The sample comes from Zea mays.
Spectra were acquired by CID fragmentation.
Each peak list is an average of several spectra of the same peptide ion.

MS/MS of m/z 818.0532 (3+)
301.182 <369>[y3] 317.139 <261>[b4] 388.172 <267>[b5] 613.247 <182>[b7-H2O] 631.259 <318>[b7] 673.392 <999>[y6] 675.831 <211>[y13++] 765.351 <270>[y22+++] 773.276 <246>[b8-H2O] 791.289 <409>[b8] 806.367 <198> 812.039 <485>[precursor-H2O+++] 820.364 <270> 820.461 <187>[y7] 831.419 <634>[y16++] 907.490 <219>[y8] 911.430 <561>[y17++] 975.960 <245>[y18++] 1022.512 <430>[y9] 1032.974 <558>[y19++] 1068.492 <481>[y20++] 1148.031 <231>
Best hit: GTGTANQ[Deamidated]C[Carbamidomethyl]PTIDGGVDSFPFKPGK
Confidence: low
Other candidates: GTGTAN[Deamidated]QC[Carbamidomethyl]PTIDGGVDSFPFKPGK - very low
Positional isomers that this scan does not fully resolve.